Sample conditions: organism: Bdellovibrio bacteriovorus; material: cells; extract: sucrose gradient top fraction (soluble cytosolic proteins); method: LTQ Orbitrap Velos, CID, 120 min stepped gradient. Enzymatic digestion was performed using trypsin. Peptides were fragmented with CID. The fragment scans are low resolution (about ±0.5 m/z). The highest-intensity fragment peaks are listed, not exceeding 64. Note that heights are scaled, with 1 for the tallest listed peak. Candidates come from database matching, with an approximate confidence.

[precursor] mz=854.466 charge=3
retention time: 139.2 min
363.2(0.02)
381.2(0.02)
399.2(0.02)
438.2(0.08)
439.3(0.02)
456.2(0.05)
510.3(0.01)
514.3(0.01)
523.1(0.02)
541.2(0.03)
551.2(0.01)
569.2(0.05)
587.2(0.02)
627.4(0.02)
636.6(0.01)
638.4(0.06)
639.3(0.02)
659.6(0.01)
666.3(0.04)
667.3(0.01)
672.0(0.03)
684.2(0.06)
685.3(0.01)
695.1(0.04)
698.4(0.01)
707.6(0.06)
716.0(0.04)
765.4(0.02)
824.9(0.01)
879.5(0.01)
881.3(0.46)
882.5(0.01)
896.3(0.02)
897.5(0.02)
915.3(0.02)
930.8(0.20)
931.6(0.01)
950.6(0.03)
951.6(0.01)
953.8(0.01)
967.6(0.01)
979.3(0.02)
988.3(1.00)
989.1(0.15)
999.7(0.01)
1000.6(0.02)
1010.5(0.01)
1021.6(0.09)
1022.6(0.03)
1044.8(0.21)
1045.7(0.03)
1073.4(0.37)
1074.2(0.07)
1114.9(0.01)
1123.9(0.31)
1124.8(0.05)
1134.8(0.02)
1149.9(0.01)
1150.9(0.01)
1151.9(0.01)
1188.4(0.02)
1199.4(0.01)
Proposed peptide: EGETGIDVIAYAAHIAAQLGAHIIK
Conf.: 99%
Other contenders: none in contention
Theoretical neutral mass: 2560.3649 Da
Share of listed intensity explained: 76%
Backbone bonds with an ion: 12 of 24
Organism: Bdellovibrio bacteriovorus
Observed mass: 2560.376 Da
Order not shown by the fragments: E1-E3, I9-Y11, A13-H14, A17-L19, G20-K25
Assigned peaks:
* 456.2 = b5-H2O
* 569.2 = b6-H2O
* 638.4 = y6
* 639.3 = y6 M+1
* 672.0 = y13^2+
* 684.2 = b7-H2O
* 685.3 = b7-H2O M+1
* 707.6 = y14^2+
* 716.0 = y21^3+
* 881.3 = y17^2+
* 930.8 = y18^2+
* 950.6 = y9
* 951.6 = y9 M+1
* 988.3 = y19^2+
* 1021.6 = y10
* 1022.6 = y10 M+1
* 1044.8 = y20^2+
* 1073.4 = y21^2+
* 1123.9 = y22^2+
* 1134.8 = y11